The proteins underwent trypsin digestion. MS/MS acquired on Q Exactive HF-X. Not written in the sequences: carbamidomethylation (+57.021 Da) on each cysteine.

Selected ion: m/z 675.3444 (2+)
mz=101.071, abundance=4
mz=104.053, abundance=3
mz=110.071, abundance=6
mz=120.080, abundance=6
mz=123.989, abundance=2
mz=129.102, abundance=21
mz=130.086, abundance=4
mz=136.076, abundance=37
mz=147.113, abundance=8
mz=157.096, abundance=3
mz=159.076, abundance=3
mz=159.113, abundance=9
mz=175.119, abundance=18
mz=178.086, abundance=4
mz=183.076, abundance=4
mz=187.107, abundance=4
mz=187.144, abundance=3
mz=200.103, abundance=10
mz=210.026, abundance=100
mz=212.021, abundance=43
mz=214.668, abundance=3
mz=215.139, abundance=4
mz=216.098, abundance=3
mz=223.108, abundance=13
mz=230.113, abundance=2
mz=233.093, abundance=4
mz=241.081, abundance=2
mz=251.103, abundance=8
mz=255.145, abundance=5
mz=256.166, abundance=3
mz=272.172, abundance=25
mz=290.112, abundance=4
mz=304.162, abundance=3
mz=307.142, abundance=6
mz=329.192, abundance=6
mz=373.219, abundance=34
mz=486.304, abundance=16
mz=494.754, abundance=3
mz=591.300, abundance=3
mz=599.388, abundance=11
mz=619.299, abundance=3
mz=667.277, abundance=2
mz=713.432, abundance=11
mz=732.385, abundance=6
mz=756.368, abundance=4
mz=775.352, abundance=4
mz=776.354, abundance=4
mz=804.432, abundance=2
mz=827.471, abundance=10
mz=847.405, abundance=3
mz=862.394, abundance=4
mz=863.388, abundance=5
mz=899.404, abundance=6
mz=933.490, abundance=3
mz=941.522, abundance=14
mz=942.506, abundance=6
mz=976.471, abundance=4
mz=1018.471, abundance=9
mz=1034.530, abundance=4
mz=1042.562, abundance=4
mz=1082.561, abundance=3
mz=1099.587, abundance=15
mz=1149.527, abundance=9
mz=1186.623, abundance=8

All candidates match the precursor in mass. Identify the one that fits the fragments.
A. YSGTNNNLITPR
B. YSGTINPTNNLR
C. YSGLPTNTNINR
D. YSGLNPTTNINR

A; YSGTNNNLITPR.

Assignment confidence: 0.99
Peak labels: 136.076 imm Y | 159.076 int(GT) | 175.119 y1+ | 187.144 int(IT-CO) | 215.139 int(IT) | 216.098 int(TN) | 223.108 a2+ | 233.093 b2-H2O+ | 251.103 b2+ | 255.145 y2-NH3+ | 272.172 y2+ | 290.112 b3-H2O+ | 373.219 y3+ | 486.304 y4+ | 599.388 y5+ | 713.432 y6+ | 827.471 y7+ | 941.522 y8+ | 1042.562 y9+ | 1082.561 y10-NH3+ | 1099.587 y10+ | 1186.623 y11+